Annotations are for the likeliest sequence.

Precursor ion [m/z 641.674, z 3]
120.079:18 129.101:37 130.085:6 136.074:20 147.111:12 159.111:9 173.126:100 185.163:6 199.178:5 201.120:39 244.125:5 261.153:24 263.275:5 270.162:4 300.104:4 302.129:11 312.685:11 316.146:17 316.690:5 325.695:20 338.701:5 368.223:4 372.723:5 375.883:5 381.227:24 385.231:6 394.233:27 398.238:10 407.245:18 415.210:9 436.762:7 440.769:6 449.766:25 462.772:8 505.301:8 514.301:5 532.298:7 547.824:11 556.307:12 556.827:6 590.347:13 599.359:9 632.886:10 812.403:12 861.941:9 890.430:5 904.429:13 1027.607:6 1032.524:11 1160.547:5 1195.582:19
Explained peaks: 147.11: y1 +K, 261.15: y2 +N, 532.30: y5 +ATV, 904.43: y8 +ENE, 1032.52: y9 +K, 1195.58: y10 +Y, 812.40: y14(2+), 861.94: y15(2+) +V, 201.12: b2 +SL, 129.10: y1-18, 130.09: y1-17, 244.13: y2-17, 173.13: a2, 302.13: internal-VSD, 316.15: internal-SDL, 136.07: immonium Y
ID: SLVSDLIYKENEATVNK [fairly confident, 90%]
Modifications: none
Chemical formula: C84H139N21O30
Monoisotopic mass: 1921.9997 Da
Bonds covered: 8 of 16
Order taken from the database: S1-L2, S4-I7, E10-E12, A13-V15

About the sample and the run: Sample from Arabidopsis thaliana. The protease here was trypsin. Data were collected with HCD fragmentation on Orbitrap Exploris 480.